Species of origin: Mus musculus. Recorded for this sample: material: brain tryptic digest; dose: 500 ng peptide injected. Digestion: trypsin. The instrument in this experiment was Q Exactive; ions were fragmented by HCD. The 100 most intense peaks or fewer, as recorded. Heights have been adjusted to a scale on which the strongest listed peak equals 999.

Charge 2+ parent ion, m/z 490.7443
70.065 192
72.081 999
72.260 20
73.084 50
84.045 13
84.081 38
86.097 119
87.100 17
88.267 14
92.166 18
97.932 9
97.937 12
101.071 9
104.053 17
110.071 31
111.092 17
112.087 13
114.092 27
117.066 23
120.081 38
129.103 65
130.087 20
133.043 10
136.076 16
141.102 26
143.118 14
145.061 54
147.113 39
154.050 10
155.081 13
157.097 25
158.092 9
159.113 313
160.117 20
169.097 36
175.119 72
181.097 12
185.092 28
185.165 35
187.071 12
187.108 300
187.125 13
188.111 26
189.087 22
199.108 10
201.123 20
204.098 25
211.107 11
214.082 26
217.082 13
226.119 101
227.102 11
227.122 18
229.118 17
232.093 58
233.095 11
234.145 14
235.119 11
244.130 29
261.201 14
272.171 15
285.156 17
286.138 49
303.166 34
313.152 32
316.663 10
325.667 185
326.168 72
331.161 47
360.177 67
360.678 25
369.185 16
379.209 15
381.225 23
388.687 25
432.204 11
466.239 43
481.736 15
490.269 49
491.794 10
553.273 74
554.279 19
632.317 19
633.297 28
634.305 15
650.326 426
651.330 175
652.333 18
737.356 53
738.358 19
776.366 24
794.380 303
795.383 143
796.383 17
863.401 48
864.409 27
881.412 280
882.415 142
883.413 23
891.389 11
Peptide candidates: {"VSGSPSSGFR": 0.99}
PTMs: none
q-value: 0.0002
Source protein: Neurofilament medium polypeptide (Nefm, P08553)
Species: Mus musculus
Measured neutral mass: 979.474 Da
Residues whose order the peaks leave open: G8-F9
Annotation: 70.065 imm(P), 72.081 imm(V), 73.084 imm(V)+i, 112.087 imm(R-NH3), 117.066 int SG-CO, 120.081 imm(F), 145.061 int SG, 157.097 int SP-CO, 158.092 y1-NH3, 159.113 a2, 160.117 a2+i, 169.097 b2-H2O, 175.119 y1, 185.092 int SP, 187.108 b2, 188.111 b2+i, 214.082 int SGS-H2O, 226.119 b3-H2O, 227.122 b3-H2O+i, 232.093 int SGS, 233.095 int SGS+i, 244.130 b3, 303.166 a4, 313.152 b4-H2O, 316.663 y6-H2O(2+), 325.667 y6(2+), 326.168 y6(2+)+i, 331.161 b4, 360.177 y7-H2O(2+), 360.678 y7-H2O(2+)+i, 369.185 y7(2+), 379.209 y3, 388.687 y8-H2O(2+), 432.204 y9-H2O(2+), 466.239 y4, 481.736 prec-H2O(2+), 553.273 y5, 554.279 y5+i, 632.317 y6-H2O, 633.297 y6-NH3, 634.305 y6-NH3+i, 650.326 y6, 651.330 y6+i, 652.333 y6+2i, 737.356 y7, 738.358 y7+i, 776.366 y8-H2O, 794.380 y8, 795.383 y8+i, 796.383 y8+2i, 863.401 y9-H2O, 864.409 y9-H2O+i, 881.412 y9, 882.415 y9+i, 883.413 y9+2i